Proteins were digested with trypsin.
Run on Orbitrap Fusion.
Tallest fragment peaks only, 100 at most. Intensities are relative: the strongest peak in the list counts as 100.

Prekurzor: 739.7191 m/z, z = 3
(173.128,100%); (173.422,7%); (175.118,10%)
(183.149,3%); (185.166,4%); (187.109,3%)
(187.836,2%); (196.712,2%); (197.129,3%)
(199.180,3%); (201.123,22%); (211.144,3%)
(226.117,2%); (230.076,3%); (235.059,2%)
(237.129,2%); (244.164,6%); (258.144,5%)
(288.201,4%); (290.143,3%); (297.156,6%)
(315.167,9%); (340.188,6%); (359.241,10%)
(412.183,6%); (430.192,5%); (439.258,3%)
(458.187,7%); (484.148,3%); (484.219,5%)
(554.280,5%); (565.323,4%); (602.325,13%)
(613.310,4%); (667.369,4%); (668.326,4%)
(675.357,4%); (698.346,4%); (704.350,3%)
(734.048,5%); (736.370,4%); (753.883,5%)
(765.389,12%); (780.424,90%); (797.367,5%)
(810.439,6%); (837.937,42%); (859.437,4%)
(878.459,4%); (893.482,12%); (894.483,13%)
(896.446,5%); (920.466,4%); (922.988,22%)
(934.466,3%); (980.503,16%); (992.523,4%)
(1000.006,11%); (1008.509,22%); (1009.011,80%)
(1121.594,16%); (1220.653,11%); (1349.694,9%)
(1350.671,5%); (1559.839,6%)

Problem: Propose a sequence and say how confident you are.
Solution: {"SLGN[+0.9840]GIDPLEVIDKYGADALR": "near certain"}

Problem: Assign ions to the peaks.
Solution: 173.128: a2; 175.118: y1; 183.149: int(PL-CO); 201.123: b2; 211.144: int(PL); 230.076: int(GN[+0.9840]G); 258.144: b3; 288.201: y2; 340.188: int(PLE); 359.241: y3; 412.183: b5-H2O; 430.192: b5; 439.258: int(IDPL); 602.325: y6; 667.369: int(PLEVID); 675.357: y12^2; 734.048: precursor-NH3^3; 765.389: y7; 780.424: y14^2; 837.937: y15^2; 893.482: y8; 894.483: y16^2; 922.988: y17^2; 980.503: y18^2; 1000.006: y19-H2O^2; 1008.509: y9; 1009.011: y19^2; 1121.594: y10; 1220.653: y11; 1349.694: y12; 1559.839: y14